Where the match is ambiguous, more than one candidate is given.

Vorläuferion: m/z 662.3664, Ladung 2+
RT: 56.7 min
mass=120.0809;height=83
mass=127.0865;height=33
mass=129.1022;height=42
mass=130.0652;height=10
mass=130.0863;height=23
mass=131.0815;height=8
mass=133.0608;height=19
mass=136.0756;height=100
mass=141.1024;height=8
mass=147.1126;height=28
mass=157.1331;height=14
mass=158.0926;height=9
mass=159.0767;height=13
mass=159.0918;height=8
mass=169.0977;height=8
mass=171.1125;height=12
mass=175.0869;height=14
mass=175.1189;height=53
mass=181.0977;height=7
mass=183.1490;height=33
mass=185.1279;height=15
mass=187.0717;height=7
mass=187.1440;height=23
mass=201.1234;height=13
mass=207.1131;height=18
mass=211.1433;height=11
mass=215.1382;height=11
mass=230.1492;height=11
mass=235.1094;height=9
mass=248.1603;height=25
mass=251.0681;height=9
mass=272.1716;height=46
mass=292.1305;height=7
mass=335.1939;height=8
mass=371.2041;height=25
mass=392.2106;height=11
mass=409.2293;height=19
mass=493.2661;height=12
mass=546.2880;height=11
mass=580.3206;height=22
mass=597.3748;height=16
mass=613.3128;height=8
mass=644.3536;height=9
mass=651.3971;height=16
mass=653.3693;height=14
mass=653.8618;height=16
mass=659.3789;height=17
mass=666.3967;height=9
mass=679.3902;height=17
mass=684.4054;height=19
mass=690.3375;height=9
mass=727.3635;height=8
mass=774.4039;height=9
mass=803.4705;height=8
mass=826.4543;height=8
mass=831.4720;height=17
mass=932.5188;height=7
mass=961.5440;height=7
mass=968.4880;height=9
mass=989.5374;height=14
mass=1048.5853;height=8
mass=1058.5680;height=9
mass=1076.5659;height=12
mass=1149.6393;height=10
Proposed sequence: RVDLLSFTGSTK (prob. 99%)
Chemical formula: C58H98N16O19
Theoretical neutral mass: 1322.7194 Da
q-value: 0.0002
Order not fixed by the main ion series: R1-D3
Marked peaks:
120.0809 → Imm-F
129.1022 → y1-H2O+
147.1126 → y1+
248.1603 → y2+
371.2041 → b3+
130.0863 → y1-NH3+
684.4054 → b6+
831.4720 → b7+
597.3748 → b5+
653.8618 → parent-NH3++
989.5374 → b9+
653.3693 → parent-H2O++
1076.5659 → b10+
493.2661 → y5+
392.2106 → y4+
230.1492 → y2-H2O+
666.3967 → b6-H2O+
1058.5680 → b10-H2O+
335.1939 → y3+
727.3635 → y7+
1048.5853 → a10+
961.5440 → a9+
932.5188 → b8+

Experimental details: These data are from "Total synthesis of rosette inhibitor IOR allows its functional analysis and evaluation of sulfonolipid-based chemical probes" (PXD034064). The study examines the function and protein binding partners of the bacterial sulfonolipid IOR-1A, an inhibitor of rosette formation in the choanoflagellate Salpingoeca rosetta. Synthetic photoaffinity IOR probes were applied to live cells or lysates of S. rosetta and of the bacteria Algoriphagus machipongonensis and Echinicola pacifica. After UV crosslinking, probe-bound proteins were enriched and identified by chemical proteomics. Cleaved with trypsin.